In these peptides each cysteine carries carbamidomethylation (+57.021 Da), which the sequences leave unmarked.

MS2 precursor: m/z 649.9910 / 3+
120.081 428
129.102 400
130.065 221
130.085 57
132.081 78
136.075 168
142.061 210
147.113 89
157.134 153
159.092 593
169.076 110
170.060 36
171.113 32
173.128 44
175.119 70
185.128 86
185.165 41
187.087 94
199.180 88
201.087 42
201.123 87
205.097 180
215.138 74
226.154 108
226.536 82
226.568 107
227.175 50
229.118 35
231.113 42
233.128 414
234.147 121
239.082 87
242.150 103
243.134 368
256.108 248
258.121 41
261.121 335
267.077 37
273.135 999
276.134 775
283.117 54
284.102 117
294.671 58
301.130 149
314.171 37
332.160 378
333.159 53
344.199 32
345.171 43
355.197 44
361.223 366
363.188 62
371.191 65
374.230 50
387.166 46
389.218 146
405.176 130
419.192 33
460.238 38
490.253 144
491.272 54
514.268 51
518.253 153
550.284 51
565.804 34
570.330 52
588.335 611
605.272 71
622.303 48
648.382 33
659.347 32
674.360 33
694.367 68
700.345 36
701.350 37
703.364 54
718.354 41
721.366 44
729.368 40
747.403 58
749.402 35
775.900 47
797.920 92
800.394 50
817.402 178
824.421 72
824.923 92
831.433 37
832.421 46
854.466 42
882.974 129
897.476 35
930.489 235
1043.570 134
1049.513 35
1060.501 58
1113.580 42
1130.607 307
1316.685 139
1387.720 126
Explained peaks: y1 +K (147.113), y2 +S (234.147), y3 +E (363.188), y5 +PK (588.335), y5^2 (294.671), y6 +D (703.364), y7 +N (817.402), y8 +L (930.489), y9 +L (1043.570), y10 +S (1130.607), y10^2 (565.804), y11 +W (1316.685), y12 +A (1387.720), y12^2 (694.367), y13^2 +Y (775.900), y14^2 +P (824.421), b2 +NW (301.130), y1-H2O (129.102), y1-NH3 (130.085), y5-H2O (570.330), y10-NH3 (1113.580), b2-H2O (283.117), b2-NH3 (284.102), a2 (273.135), PYA internal (332.160), PKE internal (355.197), PYAWS internal (605.272), PYAWSL internal (718.354), imm. Y (136.075), imm. W (159.092), y14^2+i (824.923)
Shortlist:
1. NWPYAWSLLNDPKESK (prob. 0.99)
Molecular formula: C91H130N22O26
Calculated mass: 1946.9527 Da
Precursor error: -0.8 ppm
Backbone bonds with an ion: 13 of 15
Protein: Carbohydrate ABC transporter substrate-binding protein, CUT1 family (Ferpe_0504, H9UAU9)
Species: Fervidobacterium pennivorans
Residues the ladder does not order: N1-W2, P12-K13

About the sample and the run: The sample was sourced from Fervidobacterium pennivorans DSM 9078. The protein sample was treated with trypsin for digestion. Mass spectrometer: Orbitrap Exploris 480.